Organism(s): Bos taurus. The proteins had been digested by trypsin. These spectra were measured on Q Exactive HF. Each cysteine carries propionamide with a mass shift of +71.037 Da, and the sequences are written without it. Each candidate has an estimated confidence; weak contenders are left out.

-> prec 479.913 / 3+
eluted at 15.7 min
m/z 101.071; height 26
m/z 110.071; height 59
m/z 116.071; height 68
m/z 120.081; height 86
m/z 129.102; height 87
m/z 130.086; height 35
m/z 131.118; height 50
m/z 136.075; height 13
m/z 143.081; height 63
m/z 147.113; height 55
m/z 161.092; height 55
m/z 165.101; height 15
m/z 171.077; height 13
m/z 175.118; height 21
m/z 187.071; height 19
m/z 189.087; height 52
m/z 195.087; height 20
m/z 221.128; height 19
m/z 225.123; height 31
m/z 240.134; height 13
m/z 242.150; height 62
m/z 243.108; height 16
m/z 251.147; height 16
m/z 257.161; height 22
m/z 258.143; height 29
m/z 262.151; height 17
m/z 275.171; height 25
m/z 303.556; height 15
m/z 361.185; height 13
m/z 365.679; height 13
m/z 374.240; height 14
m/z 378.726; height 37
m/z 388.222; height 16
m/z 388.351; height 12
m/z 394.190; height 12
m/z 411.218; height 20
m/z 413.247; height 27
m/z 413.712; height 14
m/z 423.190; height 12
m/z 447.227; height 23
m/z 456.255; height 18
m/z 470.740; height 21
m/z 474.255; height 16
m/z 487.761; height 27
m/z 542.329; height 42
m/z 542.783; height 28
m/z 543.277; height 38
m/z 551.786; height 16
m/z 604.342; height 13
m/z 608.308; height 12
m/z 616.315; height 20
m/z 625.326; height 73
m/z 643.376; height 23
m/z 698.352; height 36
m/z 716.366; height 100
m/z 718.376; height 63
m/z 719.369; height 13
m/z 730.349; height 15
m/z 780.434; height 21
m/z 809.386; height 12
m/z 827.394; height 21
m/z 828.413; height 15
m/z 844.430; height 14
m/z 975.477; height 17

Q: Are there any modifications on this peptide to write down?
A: None.

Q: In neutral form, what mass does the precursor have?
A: Multiplying (m/z − 1.00728) by 3 gives a neutral mass of 1436.717 Da.

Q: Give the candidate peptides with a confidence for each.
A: STFQGHHTPAVQK
Confidence in the match: high, 99%

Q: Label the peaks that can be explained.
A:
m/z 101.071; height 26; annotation immonium Q
m/z 110.071; height 59; annotation immonium H
m/z 116.071; height 68; annotation n/a
m/z 120.081; height 86; annotation immonium F
m/z 129.102; height 87; annotation y1-H2O
m/z 130.086; height 35; annotation y1-NH3
m/z 131.118; height 50; annotation n/a
m/z 136.075; height 13; annotation n/a
m/z 143.081; height 63; annotation n/a
m/z 147.113; height 55; annotation y1
m/z 161.092; height 55; annotation a2
m/z 165.101; height 15; annotation n/a
m/z 171.077; height 13; annotation b2-H2O
m/z 175.118; height 21; annotation n/a
m/z 187.071; height 19; annotation n/a
m/z 189.087; height 52; annotation b2
m/z 195.087; height 20; annotation n/a
m/z 221.128; height 19; annotation n/a
m/z 225.123; height 31; annotation n/a
m/z 240.134; height 13; annotation n/a
m/z 242.150; height 62; annotation n/a
m/z 243.108; height 16; annotation n/a
m/z 251.147; height 16; annotation n/a
m/z 257.161; height 22; annotation y2-H2O
m/z 258.143; height 29; annotation y2-NH3
m/z 262.151; height 17; annotation n/a
m/z 275.171; height 25; annotation y2
m/z 303.556; height 15; annotation n/a
m/z 361.185; height 13; annotation n/a
m/z 365.679; height 13; annotation n/a
m/z 374.240; height 14; annotation y3
m/z 378.726; height 37; annotation n/a
m/z 388.222; height 16; annotation n/a
m/z 388.351; height 12; annotation n/a
m/z 394.190; height 12; annotation n/a
m/z 411.218; height 20; annotation n/a
m/z 413.247; height 27; annotation n/a
m/z 413.712; height 14; annotation n/a
m/z 423.190; height 12; annotation n/a
m/z 447.227; height 23; annotation n/a
m/z 456.255; height 18; annotation n/a
m/z 470.740; height 21; annotation n/a
m/z 474.255; height 16; annotation n/a
m/z 487.761; height 27; annotation y9^2+
m/z 542.329; height 42; annotation y5
m/z 542.783; height 28; annotation y10-H2O^2+
m/z 543.277; height 38; annotation y10-NH3^2+
m/z 551.786; height 16; annotation y10^2+
m/z 604.342; height 13; annotation n/a
m/z 608.308; height 12; annotation n/a
m/z 616.315; height 20; annotation y11-H2O^2+
m/z 625.326; height 73; annotation y11^2+
m/z 643.376; height 23; annotation y6
m/z 698.352; height 36; annotation n/a
m/z 716.366; height 100; annotation n/a
m/z 718.376; height 63; annotation n/a
m/z 719.369; height 13; annotation precursor^2+
m/z 730.349; height 15; annotation n/a
m/z 780.434; height 21; annotation y7
m/z 809.386; height 12; annotation n/a
m/z 827.394; height 21; annotation n/a
m/z 828.413; height 15; annotation n/a
m/z 844.430; height 14; annotation n/a
m/z 975.477; height 17; annotation n/a

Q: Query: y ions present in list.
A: y1, y2, y3, y5, y6, y7, y9, y10 and y11.

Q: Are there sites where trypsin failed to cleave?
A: No missed cleavages.

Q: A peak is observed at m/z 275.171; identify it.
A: m/z: 275.171 | Ion: y2 | Description: the last 2 residues (QK), charge 1+